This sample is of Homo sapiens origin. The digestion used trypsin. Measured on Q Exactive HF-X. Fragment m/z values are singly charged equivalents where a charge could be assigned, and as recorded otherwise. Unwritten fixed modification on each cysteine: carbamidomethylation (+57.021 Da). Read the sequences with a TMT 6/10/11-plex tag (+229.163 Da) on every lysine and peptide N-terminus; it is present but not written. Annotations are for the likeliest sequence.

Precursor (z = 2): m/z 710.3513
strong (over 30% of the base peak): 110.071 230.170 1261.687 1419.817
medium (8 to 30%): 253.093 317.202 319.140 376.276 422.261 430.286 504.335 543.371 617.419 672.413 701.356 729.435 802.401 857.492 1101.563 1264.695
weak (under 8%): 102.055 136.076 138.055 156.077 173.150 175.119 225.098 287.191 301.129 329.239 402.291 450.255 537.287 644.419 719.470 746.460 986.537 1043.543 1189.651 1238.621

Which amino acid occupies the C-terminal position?
Tyrosine (Y).

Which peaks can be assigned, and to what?
- 110.071: imm. H
- 230.170: tag ion
- 1101.563: b8
- 672.413: b4
- 319.140: y2
- 543.371: b3
- 430.286: b2
- 857.492: b6
- 317.202: b1
- 253.093: int. DH
- 729.435: b5
- 225.098: int. DH-CO
- 986.537: b7
- 136.076: imm. Y
- 1238.621: b9
- 301.129: y2-H2O
- 102.055: imm. E
- 402.291: a2
- 644.419: a4

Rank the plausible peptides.
SLLEGQEDHY
Confidence in the match: 0.99

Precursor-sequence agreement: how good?
Referenced to the computed m/z of 710.3513, the error is 0.0 ppm.